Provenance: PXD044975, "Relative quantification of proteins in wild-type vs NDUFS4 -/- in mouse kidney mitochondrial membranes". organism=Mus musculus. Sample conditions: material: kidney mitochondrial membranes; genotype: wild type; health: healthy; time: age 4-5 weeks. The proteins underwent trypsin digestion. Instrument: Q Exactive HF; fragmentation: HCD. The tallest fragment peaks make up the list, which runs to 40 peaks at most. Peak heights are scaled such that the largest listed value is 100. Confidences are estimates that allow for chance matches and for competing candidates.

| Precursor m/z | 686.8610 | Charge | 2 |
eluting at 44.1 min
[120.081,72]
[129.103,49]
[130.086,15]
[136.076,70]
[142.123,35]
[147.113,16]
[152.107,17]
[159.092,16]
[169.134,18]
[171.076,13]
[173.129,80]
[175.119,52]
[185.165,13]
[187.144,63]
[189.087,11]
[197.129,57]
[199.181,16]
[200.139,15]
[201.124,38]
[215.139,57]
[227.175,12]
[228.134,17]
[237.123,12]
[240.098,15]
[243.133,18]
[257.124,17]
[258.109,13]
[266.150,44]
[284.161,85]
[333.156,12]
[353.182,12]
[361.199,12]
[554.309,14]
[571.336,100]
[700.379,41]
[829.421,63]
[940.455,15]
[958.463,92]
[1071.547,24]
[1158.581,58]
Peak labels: y1 +R (175.119) | y2 +W (361.199) | y4 +PL (571.336) | y5 +E (700.379) | y6 +E (829.421) | y7 +E (958.463) | y8 +I (1071.547) | y9 +S (1158.581) | b2 +LT (215.139) | y4-NH3 (554.309) | y7-H2O (940.455) | b2-H2O (197.129) | b3-H2O (284.161) | a2 (187.144) | TS-H2O internal (171.076) | SI-CO internal (173.129) | TS internal (189.087) | SI internal (201.124) | IE internal (243.133) | imm(W) (159.092)
Possible sequences:
* LTSIEEEPLWR (very strong)
Mods: none | Precursor error: +2.9 ppm | Explained intensity: 65% | Backbone bonds with an ion: 8 of 10 | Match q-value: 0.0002 | From protein: Sodium/glucose cotransporter 4 (Slc5a9, Q8VDT1) | Location: 653-663 | Organism: Mus musculus | Measured neutral mass: 1371.707 Da | Stretches of unproven order: L1-T2, P8-L9